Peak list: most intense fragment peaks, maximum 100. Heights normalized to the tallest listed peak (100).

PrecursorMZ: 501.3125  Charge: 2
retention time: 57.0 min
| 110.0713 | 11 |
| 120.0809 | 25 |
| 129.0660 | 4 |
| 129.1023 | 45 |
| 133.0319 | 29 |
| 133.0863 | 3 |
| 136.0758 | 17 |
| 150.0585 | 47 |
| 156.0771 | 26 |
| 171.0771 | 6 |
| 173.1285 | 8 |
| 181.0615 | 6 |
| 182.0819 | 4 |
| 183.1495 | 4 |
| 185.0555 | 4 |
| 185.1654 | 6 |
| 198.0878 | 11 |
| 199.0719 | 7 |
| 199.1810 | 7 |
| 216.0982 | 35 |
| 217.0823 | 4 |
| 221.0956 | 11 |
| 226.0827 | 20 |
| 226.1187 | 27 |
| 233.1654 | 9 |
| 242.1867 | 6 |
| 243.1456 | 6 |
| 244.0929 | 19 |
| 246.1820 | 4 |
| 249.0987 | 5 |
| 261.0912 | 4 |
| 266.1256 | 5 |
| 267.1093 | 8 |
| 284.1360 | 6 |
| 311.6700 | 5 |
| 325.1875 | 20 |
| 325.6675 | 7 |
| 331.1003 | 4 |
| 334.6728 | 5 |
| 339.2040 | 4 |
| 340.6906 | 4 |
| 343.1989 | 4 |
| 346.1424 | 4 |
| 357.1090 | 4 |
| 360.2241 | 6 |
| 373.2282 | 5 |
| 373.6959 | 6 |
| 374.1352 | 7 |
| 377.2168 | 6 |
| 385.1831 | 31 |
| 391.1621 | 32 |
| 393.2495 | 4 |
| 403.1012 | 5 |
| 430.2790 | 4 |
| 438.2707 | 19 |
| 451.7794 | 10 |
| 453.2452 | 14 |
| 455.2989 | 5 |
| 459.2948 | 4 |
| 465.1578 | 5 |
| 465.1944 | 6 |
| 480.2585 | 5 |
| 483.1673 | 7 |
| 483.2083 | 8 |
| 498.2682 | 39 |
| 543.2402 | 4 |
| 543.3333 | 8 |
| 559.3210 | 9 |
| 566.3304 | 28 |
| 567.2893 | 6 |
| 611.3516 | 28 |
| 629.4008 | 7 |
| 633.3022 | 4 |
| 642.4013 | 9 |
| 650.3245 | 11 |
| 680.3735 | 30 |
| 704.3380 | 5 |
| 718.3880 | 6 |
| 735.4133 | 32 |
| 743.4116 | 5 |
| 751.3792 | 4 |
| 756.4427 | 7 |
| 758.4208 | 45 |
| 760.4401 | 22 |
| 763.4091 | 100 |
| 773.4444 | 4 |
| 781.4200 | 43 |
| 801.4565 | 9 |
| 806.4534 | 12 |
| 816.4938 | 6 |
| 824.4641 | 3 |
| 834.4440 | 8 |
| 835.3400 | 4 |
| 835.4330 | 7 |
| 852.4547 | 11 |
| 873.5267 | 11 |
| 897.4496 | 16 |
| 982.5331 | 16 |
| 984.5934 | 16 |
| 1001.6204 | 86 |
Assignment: KLMGIVNKV
Certainty: probable
Modifications: none | Error: +0.1 ppm | Share of listed intensity explained: 14% | Bonds covered: 6 of 8 | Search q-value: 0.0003 | Organism: Homo sapiens
What each peak is:
242.1867	b2
246.1820	y2
343.1989	y3-17
360.2241	y3
373.2282	b3
459.2948	y4
543.3333	b5
629.4008	y6
642.4013	b6
743.4116	y7-17
756.4427	b7
760.4401	y7
873.5267	y8
1001.6204	p
Apparently also in the isolation window: LPQVQNTAM (2+, m/z 501.26): y1 150.0585, y2 221.0956, b3 339.2040, b4 438.2707, b5 566.3304, b6 680.3735, b7 781.4200, b8 852.4547

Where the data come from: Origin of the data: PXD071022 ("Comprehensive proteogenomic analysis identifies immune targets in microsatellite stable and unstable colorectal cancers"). Source species: Homo sapiens. The sample: material: primary tumor tissue (rectum); clinical group: rectum adenocarcinoma; extract: HLA class I peptides (W6/32 immunoprecipitation). The workflow contained no protease digestion step. Mass spectrometer used: Orbitrap Ascend.